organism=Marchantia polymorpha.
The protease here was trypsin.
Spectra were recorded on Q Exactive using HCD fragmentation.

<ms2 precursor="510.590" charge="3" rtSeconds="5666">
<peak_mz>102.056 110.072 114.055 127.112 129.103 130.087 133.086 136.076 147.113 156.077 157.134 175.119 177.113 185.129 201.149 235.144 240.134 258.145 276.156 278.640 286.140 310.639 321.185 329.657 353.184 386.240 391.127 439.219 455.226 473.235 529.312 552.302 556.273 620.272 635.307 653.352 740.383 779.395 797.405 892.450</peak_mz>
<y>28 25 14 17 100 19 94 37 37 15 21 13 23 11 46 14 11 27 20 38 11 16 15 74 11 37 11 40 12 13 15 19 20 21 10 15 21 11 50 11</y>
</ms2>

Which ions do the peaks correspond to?
y1 +K at 147.113, y2 +E at 276.156, y3 +Y at 439.219, y4 +L at 552.302, y5 +T at 653.352, y6 +S at 740.383, y7 +G at 797.405, b4 at 473.235, b5 +M(ox) at 620.272, b5++ at 310.639, y1-H2O at 129.103, y1-NH3 at 130.087, y2-H2O at 258.145, y7-H2O at 779.395, b4-H2O at 455.226, b5-CH4SO at 556.273, internal-DQM(ox) at 391.127, E immonium at 102.056, Y immonium at 136.076

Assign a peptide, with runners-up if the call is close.
TKDQM(ox)LGSTLYEK (confidence 99%)

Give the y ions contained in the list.
y1, y2, y3, y4, y5, y6 and y7.